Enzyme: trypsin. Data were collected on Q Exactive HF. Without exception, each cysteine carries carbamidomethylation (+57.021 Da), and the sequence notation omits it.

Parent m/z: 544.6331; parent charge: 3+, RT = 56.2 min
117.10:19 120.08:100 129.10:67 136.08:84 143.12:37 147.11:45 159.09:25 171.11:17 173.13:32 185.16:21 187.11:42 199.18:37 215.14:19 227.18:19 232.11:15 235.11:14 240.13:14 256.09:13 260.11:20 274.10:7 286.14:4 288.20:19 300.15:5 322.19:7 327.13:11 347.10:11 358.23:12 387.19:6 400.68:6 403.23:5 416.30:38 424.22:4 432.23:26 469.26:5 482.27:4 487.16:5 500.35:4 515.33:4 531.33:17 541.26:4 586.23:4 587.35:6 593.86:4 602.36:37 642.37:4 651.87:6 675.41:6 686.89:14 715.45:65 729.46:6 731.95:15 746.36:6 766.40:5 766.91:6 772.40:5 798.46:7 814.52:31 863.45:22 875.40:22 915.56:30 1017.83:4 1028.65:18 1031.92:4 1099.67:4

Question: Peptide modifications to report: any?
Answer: Nope.

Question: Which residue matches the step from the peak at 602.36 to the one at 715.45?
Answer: Observed difference: 113.09. Matching residue: leucine or isoleucine (L/I). Residue mass: 113.08.

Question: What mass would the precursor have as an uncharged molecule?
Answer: 1630.877 Da, the result of (m/z minus 1.00728) times 3.

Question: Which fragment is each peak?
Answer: y1 = 147.11 | y3 = 416.30 | y4 = 531.33 | y5 = 602.36 | y6 = 715.45 | y6++ = 358.23 | y7 = 814.52 | y8 = 915.56 | y9 = 1028.65 | y10 = 1099.67 | y11++ = 593.86 | y13++ = 686.89 | y14++ = 766.91 | b2 = 260.11 | y1-H2O = 129.10 | y12-H2O++ = 642.37 | b6-H2O = 586.23 | a2 = 232.11 | int(ADS-H2O) = 256.09 | int(ADS) = 274.10 | int(LAD) = 300.15 | int(CAD) = 347.10 | int(DSAL) = 387.19

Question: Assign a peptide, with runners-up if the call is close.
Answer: VCADSALTVLADLRK, 99%